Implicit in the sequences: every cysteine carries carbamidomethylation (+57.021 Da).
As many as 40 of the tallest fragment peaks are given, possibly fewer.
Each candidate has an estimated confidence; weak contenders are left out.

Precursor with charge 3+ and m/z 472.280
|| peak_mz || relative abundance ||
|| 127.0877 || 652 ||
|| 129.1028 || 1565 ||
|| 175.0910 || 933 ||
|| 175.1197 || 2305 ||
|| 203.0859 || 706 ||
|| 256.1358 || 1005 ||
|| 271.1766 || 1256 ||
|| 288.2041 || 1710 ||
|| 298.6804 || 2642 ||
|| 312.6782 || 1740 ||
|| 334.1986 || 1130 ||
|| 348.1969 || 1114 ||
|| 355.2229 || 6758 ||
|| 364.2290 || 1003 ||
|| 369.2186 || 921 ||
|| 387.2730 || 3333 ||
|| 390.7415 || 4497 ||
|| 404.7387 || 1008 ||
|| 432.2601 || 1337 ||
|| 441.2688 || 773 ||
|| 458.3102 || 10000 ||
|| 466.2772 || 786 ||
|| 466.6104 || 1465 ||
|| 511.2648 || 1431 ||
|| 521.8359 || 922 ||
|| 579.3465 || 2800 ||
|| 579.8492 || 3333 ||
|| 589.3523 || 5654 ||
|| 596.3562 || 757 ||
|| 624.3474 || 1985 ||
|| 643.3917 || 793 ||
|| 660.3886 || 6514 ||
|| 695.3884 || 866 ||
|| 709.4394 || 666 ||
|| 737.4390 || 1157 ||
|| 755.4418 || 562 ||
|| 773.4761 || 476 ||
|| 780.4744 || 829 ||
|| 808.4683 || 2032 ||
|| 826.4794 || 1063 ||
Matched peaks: 175.1197 [y1 +R], 288.2041 [y2 +I], 387.2730 [y3 +V], 458.3102 [y4 +A], 589.3523 [y5 +M], 660.3886 [y6 +A], 773.4761 [y7 +L], 521.8359 [y9++ +RL], 579.3465 [y10++ +D], 643.3917 [y11++ +K], 755.4418 [b6], 826.4794 [b7 +A], 271.1766 [y2-NH3], 511.2648 [b4-H2O], 256.1358 [b4-H2O++], 624.3474 [b5-H2O], 312.6782 [b5-H2O++], 737.4390 [b6-H2O], 369.2186 [b6-H2O++], 808.4683 [b7-H2O], 404.7387 [b7-H2O++], 466.2772 [p-H2O+++], 175.0910 [AM-CO internal], 203.0859 [AM internal], 579.8492 [y10++ isotope]
Proposed peptides:
1. EKDRLLAMAVIR: 0.99
Modifications: none
Calculated mass: 1413.8126 Da
Share of listed intensity explained: 68%
Backbone bonds with an ion: 10 of 11
Residues whose order the peaks leave open: R4-L5

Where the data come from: The sample originates from Homo sapiens. The protease used was trypsin. Fragment ions were generated by HCD.